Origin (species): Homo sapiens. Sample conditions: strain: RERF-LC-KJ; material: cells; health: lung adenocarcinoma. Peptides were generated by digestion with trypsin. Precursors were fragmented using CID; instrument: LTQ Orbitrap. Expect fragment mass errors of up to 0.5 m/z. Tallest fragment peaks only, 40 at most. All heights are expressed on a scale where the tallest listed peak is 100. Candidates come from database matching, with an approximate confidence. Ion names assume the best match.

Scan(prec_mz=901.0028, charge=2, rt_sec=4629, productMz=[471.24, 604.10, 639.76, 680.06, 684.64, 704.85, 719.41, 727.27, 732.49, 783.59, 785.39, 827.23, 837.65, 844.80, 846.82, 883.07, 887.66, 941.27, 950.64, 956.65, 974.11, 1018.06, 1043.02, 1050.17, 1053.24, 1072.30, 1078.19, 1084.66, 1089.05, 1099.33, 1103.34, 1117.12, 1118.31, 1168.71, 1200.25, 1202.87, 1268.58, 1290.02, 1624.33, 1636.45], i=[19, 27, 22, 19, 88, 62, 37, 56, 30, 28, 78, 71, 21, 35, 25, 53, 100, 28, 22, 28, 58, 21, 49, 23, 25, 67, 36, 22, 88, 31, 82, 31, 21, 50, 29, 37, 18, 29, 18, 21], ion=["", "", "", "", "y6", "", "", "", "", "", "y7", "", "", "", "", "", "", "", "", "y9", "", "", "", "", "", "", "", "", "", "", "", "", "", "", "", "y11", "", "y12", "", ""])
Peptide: GAIAGAASVFGNTPLDVIK
Assignment confidence: 90%
Modified residues: none; Chemical formula: C81H133N21O25; Monoisotopic mass: 1799.9781 Da; Matched intensity: 16%; Organism: Homo sapiens; Observed mass: 1799.991 Da; Peptide ends: one end was not made by the enzyme; Order not fixed by the main ion series: G1-A7, V9-F10, G11-N12, P14-K19